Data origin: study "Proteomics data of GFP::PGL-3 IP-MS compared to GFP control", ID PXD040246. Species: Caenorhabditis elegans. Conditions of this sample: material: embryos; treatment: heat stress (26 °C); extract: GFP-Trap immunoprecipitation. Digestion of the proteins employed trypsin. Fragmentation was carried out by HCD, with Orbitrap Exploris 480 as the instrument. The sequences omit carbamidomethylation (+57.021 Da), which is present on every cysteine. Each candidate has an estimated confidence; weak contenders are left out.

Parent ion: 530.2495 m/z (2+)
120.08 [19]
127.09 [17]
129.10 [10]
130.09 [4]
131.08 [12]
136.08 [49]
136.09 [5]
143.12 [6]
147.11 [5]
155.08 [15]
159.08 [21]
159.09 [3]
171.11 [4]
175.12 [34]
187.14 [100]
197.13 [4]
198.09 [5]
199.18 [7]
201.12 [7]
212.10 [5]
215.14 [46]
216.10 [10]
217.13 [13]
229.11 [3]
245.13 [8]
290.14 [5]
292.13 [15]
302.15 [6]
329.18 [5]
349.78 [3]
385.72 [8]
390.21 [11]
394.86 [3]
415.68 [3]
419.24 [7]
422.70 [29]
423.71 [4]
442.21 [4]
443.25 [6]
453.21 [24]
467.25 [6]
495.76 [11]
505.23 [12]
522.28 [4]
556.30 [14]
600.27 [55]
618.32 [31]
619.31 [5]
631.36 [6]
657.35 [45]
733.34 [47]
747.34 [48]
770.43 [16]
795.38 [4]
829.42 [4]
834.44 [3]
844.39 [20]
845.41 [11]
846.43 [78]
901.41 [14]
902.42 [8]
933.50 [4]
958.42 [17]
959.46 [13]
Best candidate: TGGPFFYDR
Assignment confidence: secure
Mods: none
Theoretical neutral mass: 1058.4821 Da
Mass error: +2.2 ppm
Explained intensity: 37%
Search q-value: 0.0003
Precursor neutral mass: 1058.484 Da
Annotated peaks:
120.08 [19] <imm. F>
127.09 [17] <?>
129.10 [10] <?>
130.09 [4] <?>
131.08 [12] <a2+>
136.08 [49] <imm. Y>
136.09 [5] <?>
143.12 [6] <?>
147.11 [5] <?>
155.08 [15] <?>
159.08 [21] <b2+>
159.09 [3] <?>
171.11 [4] <?>
175.12 [34] <y1+>
187.14 [100] <?>
197.13 [4] <?>
198.09 [5] <b3-H2O+>
199.18 [7] <?>
201.12 [7] <?>
212.10 [5] <int(GGP)>
215.14 [46] <?>
216.10 [10] <b3+>
217.13 [13] <?>
229.11 [3] <?>
245.13 [8] <?>
290.14 [5] <y2+>
292.13 [15] <y4-NH3++>
302.15 [6] <int(GPF)>
329.18 [5] <?>
349.78 [3] <?>
385.72 [8] <?>
390.21 [11] <?>
394.86 [3] <?>
415.68 [3] <?>
419.24 [7] <?>
422.70 [29] <y6++>
423.71 [4] <?>
442.21 [4] <b5-H2O+>
443.25 [6] <?>
453.21 [24] <y3+>
467.25 [6] <?>
495.76 [11] <?>
505.23 [12] <?>
522.28 [4] <?>
556.30 [14] <?>
600.27 [55] <y4+>
618.32 [31] <?>
619.31 [5] <?>
631.36 [6] <?>
657.35 [45] <?>
733.34 [47] <?>
747.34 [48] <y5+>
770.43 [16] <?>
795.38 [4] <?>
829.42 [4] <?>
834.44 [3] <?>
844.39 [20] <y6+>
845.41 [11] <?>
846.43 [78] <?>
901.41 [14] <y7+>
902.42 [8] <?>
933.50 [4] <?>
958.42 [17] <?>
959.46 [13] <?>